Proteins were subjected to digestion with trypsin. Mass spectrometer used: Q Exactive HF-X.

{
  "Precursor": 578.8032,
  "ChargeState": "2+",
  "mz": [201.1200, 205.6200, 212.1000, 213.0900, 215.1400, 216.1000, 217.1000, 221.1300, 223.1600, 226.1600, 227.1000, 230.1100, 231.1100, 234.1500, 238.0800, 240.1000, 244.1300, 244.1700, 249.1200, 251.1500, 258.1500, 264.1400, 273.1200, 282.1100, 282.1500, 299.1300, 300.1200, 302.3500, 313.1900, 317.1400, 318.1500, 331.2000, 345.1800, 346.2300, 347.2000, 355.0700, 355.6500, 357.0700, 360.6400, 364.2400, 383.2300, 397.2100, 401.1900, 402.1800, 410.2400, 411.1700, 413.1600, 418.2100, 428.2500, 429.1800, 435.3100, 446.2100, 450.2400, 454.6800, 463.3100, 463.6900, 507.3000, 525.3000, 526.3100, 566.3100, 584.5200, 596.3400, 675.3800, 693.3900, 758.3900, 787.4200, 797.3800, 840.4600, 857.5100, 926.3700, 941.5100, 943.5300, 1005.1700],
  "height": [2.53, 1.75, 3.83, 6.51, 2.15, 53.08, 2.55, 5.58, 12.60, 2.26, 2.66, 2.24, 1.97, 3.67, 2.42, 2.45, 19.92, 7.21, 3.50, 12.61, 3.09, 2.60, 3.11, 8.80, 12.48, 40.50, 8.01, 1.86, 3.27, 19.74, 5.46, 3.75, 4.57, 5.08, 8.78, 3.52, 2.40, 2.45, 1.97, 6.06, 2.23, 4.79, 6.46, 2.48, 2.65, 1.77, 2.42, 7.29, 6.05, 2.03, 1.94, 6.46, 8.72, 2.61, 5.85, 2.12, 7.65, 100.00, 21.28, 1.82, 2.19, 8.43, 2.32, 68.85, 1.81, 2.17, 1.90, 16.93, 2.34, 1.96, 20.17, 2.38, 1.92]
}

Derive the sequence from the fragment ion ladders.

Converting the precursor at m/z 578.8032 (2+) to neutral mass gives 1155.592 Da.

Start at 19.018 (water plus a proton) and follow the y series from the C-terminus:
y2 244.1700: +225.1522 = possibly K + P (order not shown)
y3 331.2000: +87.0300 = S
y4 428.2500: +97.0500 = P
y5 525.3000: +97.0500 = P
y6 596.3400: +71.0400 = A
y7 693.3900: +97.0500 = P
y8 840.4600: +147.0700 = F
y9 941.5100: +101.0500 = T
Whole peptide (MH+) minus the last y ion: 215.09 = possibly N + T, or Q + S (order not shown)

Series: b; read from: N-terminus; start: a proton (1.007):
b2 216.1000: +215.0927 = possibly N + T, or Q + S (order not shown)
b3 317.1400: +101.0400 = T

The steps fix [215.0927 Da]TFPAPPS[225.1522 Da], where a mass stands for residues that they leave open.

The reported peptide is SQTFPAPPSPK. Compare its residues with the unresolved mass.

SQ weighs 215.091, for the gap of 215.0927.
PK weighs 225.148, for the gap of 225.1522.
The peptide's calculated mass is 1155.592 Da.

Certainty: 99%
Identified fragments:
  244.1700 y2 +PK
  331.2000 y3 +S
  428.2500 y4 +P
  525.3000 y5 +P
  596.3400 y6 +A
  693.3900 y7 +P
  347.2000 y7++
  840.4600 y8 +F
  941.5100 y9 +T
  216.1000 b2 +SQ
  317.1400 b3 +T
  313.1900 y3-H2O
  410.2400 y4-H2O
  507.3000 y5-H2O
  675.3800 y7-H2O
  299.1300 b3-H2O
  300.1200 b3-NH3
  446.2100 b4-H2O